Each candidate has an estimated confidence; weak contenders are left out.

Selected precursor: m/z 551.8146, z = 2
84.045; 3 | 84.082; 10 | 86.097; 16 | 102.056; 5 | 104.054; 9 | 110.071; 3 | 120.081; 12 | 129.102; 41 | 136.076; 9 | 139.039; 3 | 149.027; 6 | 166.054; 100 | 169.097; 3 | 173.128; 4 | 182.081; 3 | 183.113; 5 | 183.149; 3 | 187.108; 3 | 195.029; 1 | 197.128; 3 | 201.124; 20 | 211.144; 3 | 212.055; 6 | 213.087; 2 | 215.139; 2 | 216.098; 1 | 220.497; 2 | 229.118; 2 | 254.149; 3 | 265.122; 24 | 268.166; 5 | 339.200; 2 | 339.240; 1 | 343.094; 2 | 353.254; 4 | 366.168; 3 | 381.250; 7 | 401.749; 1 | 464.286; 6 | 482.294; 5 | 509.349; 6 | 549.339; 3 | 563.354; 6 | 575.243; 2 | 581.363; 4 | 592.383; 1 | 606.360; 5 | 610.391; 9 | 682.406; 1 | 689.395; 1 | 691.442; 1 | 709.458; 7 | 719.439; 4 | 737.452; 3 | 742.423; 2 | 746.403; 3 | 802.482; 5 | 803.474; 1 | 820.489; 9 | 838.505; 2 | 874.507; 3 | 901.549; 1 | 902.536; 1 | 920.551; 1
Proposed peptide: EVKPLGLTVM[Oxidation]
Confidence: very high, 99%
Alternative assignments: n/a
Theoretical neutral mass: 1101.6104 Da | Error: +3.9 ppm | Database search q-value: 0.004 | Species: Homo sapiens | Residues whose order the peaks leave open: E1-V2, P4-L7
Peak assignments: 84.05 is imm E-H2O | 84.08 is imm K-NH3 | 86.10 is imm L/I | 102.06 is a1 | 104.05 is imm M | 166.05 is y1 | 183.15 is PL-CO internal | 197.13 is LT-H2O internal | 201.12 is a2 | 211.14 is PL internal | 215.14 is LT internal | 229.12 is b2 | 265.12 is y2 | 268.17 is PLG internal | 339.20 is b3-H2O | 339.24 is KPL internal | 366.17 is y3 | 381.25 is PLGL internal | 482.29 is PLGLT internal | 549.34 is b5-H2O | 581.36 is PLGLTV internal | 606.36 is b6-H2O | 709.46 is a7 | 719.44 is b7-H2O | 737.45 is b7 | 746.40 is y7 | 820.49 is b8-H2O | 838.51 is b8 | 874.51 is y8 | 920.55 is b9-NH3

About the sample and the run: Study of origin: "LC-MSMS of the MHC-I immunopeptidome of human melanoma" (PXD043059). This sample is of Homo sapiens origin. The sample: extract: MHC class I immunoprecipitated peptides. Peptides analyzed as is, no protease digest. What were the spectra measured on? orbitrap.